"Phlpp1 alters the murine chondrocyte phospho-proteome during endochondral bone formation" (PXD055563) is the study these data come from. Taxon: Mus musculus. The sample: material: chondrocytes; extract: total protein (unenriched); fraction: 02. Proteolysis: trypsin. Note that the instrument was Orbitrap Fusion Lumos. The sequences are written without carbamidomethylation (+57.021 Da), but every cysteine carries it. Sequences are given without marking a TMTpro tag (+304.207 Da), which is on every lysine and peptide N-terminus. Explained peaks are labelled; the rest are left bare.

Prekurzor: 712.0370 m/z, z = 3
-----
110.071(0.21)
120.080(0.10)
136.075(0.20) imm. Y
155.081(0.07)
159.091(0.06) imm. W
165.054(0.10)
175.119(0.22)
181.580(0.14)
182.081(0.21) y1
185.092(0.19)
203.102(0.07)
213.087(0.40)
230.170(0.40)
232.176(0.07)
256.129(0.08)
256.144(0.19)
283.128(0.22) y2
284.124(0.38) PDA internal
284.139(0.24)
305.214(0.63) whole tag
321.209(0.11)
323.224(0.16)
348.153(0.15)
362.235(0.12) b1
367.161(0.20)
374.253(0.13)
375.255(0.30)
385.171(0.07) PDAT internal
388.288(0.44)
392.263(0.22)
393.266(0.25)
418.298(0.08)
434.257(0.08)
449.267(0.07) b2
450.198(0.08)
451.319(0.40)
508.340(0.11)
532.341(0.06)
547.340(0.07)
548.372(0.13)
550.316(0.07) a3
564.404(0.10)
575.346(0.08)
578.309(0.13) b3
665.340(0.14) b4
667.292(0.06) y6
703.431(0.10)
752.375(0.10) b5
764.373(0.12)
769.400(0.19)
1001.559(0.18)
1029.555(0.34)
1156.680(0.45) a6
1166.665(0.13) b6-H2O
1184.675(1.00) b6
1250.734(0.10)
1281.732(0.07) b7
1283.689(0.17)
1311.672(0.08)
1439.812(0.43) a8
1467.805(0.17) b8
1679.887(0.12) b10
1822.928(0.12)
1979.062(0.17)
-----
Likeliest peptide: GSESSKPWPDATTY
Posterior probability: 99%
Modified residues: only the fixed ones; Formula: C83[13C]14H146N18[15N]4O31; Mass error: +0.8 ppm; Intensity explained: 40%; Bond coverage: 11 of 13; From protein: Thyroid hormone receptor-associated protein 3 (Thrap3, Q569Z6); Location: 216-229; Protein's organism: Mus musculus; Measured neutral mass: 2133.089 Da; Cleavage: one end was not made by the enzyme